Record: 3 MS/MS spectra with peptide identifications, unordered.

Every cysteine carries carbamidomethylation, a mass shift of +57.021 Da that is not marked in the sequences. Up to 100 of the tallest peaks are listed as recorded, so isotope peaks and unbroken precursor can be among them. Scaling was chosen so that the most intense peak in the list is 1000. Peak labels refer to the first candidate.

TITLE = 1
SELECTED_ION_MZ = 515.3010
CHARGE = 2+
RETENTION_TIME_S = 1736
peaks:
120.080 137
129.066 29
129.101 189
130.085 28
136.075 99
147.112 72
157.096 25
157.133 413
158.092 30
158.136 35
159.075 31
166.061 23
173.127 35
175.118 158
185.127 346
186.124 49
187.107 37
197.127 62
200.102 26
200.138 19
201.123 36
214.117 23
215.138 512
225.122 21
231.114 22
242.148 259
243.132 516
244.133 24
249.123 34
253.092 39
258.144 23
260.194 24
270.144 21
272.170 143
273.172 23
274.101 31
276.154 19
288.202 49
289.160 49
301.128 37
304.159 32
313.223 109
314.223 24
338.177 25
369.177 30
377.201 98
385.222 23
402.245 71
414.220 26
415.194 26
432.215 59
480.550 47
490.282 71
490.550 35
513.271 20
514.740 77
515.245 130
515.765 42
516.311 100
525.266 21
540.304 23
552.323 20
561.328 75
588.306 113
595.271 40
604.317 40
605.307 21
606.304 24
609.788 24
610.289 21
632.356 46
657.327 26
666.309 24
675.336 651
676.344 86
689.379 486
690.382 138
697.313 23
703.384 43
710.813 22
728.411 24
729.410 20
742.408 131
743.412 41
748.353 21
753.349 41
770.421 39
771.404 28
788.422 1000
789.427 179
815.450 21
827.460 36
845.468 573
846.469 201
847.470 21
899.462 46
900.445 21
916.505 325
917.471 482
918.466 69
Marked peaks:
y1: 147.112
y2: 276.154
y3: 377.201
y4: 490.282
y6: 632.356
y7: 689.379
y9: 845.468
y10: 916.505
b2: 185.127
b3: 242.148
y1-H2O: 129.101
y1-NH3: 130.085
y2-H2O: 258.144
y9-H2O: 827.460
a2: 157.133
int(GAA): 200.102
int(GVG): 214.117
a2 M+1: 158.136
y7 M+1: 690.382
y9 M+1: 846.469
y9 M+2: 847.470
Assignment: IAGVGAALTEK (99%)

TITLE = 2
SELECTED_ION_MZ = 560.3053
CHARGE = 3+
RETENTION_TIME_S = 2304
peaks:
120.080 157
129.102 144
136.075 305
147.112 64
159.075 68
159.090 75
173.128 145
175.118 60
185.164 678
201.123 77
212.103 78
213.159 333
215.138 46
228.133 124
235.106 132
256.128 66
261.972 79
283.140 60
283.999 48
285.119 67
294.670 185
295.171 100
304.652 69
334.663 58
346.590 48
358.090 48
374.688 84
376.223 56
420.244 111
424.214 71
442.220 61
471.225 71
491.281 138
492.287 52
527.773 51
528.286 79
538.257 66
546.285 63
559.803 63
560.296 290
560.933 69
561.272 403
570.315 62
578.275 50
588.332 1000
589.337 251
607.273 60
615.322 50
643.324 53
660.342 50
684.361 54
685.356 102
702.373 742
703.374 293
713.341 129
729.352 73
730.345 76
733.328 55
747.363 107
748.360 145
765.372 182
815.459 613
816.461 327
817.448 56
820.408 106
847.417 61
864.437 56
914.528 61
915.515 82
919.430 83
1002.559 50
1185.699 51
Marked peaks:
y1: 147.112
y4: 420.244
y5: 491.281
y6: 588.332
y6 2+: 294.670
y7: 702.373
y8: 815.459
y9: 914.528
b2: 213.159
b3: 376.223
b7: 765.372
b8: 864.437
y1-H2O: 129.102
y7-H2O: 684.361
y7-NH3: 685.356
b5-H2O: 546.285
b7-H2O: 747.363
b8-NH3: 847.417
a2: 185.164
int(AS): 159.075
int(NP): 212.103
int(IN): 228.133
int(PAS): 256.128
int(NPA): 283.140
immonium Y: 136.075
y6 2+ M+1: 295.171
y5 M+1: 492.287
y6 M+1: 589.337
y7 M+1: 703.374
y8 M+1: 816.461
Assignment: VLYSTNSVINPASSVK (99%)

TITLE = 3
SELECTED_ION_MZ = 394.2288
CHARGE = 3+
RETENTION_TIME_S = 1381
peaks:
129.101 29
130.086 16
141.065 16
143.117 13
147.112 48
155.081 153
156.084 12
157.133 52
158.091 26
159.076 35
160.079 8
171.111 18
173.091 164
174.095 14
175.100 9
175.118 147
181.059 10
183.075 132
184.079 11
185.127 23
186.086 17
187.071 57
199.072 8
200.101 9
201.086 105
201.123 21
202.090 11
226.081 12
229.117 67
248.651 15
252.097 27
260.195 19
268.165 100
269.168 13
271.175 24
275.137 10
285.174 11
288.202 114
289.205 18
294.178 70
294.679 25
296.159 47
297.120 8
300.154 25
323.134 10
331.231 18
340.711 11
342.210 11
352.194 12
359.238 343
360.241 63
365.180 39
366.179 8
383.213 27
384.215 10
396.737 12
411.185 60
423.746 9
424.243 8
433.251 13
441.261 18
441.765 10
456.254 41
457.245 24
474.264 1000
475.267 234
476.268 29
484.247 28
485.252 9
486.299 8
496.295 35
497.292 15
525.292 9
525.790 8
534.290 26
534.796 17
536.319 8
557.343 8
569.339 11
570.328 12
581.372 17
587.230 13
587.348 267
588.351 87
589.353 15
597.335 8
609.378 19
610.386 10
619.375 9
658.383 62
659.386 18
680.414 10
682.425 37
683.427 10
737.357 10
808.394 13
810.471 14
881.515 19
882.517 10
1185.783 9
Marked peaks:
y1: 147.112
y2: 260.195
y3: 331.231
y5: 581.372
y6: 682.425
y7: 810.471
y8: 881.515
y8 2+: 441.261
y10 2+: 534.290
b2: 171.111
b3: 300.154
b7: 737.357
y1-H2O: 129.101
y1-NH3: 130.086
y7-H2O 2+: 396.737
y10-H2O 2+: 525.292
a2: 143.117
y8 2+ M+1: 441.765
y10-H2O 2+ M+1: 525.790
y10 2+ M+1: 534.796
y6 M+1: 683.427
y8 M+1: 882.517
Assignment: LGEAQTHIALK (90%)

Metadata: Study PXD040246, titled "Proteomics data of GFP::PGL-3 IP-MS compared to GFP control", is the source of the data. Species of origin: Caenorhabditis elegans. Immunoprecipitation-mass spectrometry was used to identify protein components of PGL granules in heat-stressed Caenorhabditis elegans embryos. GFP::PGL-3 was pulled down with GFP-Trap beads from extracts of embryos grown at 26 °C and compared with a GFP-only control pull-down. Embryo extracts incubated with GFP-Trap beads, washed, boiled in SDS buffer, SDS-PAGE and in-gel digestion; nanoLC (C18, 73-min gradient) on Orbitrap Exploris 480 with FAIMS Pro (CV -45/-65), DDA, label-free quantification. Sample conditions: material: embryos; treatment: heat stress (26 °C); extract: GFP-Trap immunoprecipitation. The proteins had been digested by trypsin. Setup: Orbitrap Exploris 480, HCD.